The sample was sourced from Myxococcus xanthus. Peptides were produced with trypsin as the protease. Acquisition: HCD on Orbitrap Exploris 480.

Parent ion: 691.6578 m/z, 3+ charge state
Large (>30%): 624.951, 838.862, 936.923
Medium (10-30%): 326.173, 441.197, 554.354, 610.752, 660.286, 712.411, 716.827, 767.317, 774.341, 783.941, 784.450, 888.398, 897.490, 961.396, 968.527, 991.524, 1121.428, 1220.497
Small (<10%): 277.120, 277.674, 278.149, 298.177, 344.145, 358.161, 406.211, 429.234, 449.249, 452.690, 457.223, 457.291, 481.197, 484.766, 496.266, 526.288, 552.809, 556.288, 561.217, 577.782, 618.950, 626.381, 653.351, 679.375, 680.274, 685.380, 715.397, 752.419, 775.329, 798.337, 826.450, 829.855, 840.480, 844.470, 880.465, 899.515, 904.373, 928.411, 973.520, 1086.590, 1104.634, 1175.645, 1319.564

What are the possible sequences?
* SLPVEDIVVC[Carbamidomethyl]GHSNC[Carbamidomethyl]GAMK - almost certain

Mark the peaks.
- 298.177: b3
- 326.173: internal PVE
- 344.145: internal VED
- 358.161: internal EDI
- 406.211: y4
- 441.197: internal PVED
- 452.690: y8²⁺
- 526.288: b5
- 561.217: y10²⁺
- 610.752: y11²⁺
- 624.951: y17³⁺
- 653.351: internal PVEDIV
- 660.286: y12²⁺
- 716.827: y13²⁺
- 767.317: y7
- 774.341: y14²⁺
- 829.855: y15-H2O²⁺
- 838.862: y15²⁺
- 888.398: y16²⁺
- 904.373: y8
- 928.411: y17-NH3²⁺
- 936.923: y17²⁺
- 961.396: y9
- 1121.428: y10
- 1220.497: y11
- 1319.564: y12
Likely also present: EFTKPIAGFIAGQSAPPGKR (3+, m/z 691.38): b2 277.120, y4 457.291, y7 712.411, y9 897.490, y10 968.527, b9 991.524, b11 1175.645